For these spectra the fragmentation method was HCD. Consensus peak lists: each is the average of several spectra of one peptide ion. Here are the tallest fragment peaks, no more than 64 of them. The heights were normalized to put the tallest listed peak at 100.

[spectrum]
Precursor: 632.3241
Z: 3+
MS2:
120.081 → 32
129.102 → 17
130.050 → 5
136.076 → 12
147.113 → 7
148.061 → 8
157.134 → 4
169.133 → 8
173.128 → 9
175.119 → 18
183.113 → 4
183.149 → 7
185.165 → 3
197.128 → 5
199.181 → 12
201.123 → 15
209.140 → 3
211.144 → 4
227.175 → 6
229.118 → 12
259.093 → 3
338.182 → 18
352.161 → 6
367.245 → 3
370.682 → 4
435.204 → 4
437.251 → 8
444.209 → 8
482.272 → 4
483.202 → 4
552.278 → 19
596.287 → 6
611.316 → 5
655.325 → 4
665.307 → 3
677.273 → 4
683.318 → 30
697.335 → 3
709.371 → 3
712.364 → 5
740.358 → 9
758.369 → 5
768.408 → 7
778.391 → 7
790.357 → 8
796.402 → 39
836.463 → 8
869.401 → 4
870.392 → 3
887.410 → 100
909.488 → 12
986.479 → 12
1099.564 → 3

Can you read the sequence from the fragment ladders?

The precursor ion at m/z 632.3241 carries charge 3+, so its neutral mass is 1893.950 Da.

Stepping through the y ions from the C-terminus, beginning from water plus a proton (19.018):
y1 148.061: +129.043 = E
y(n) 677.273: +529.212 = residues left unassigned
y(n) 790.357: +113.084 = L/I
y(n) 887.410: +97.053 = P
y(n) 986.479: +99.069 = V
y(n) 1099.564: +113.085 = L/I
Delta (MH+ - last y): 795.39 = residues left unassigned

b series, read from the N-terminus, starting from a proton (1.007):
b2 201.123: +200.116 = a mass that would fit L/I + S, or T + V
b3 338.182: +137.059 = H
b4 437.251: +99.069 = V
b5 552.278: +115.027 = D
b6 683.318: +131.040 = M
b7 796.402: +113.084 = L/I
b8 909.488: +113.086 = L/I

From these steps alone: [200.116]HVDMLLVPL[529.212]E. L = Leu or Ile.

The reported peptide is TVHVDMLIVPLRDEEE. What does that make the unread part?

- TV: calculated 200.116, observed 200.116
- RDEE: calculated 529.213, observed 529.212
Calculated mass 1893.951 Da; observed 1893.950 Da.

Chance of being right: 99%
Marked peaks: y1-H2O = 130.050, y1 = 148.061, VP-CO internal = 169.133, a2 = 173.128, b2-H2O = 183.113, PL-CO internal = 183.149, VP internal = 197.128, LI-CO internal = 199.181, b2 = 201.123, PL internal = 211.144, LI internal = 227.175, y2-H2O = 259.093, b3 = 338.182, HVD internal = 352.161, PLR internal = 367.245, y7-H2O 2+ = 435.204, b4 = 437.251, y7 2+ = 444.209, PLRD internal = 482.272, HVDM internal = 483.202, b5 = 552.278, PLRDE internal = 611.316, a6 = 655.325, b6-H2O = 665.307, y5 = 677.273, b6 = 683.318, PLRDEE internal = 740.358, a7 = 768.408, b7-H2O = 778.391, y6 = 790.357, b7 = 796.402, y7-H2O = 869.401, y7-NH3 = 870.392, y7 = 887.410, b8 = 909.488, y8 = 986.479, y9 = 1099.564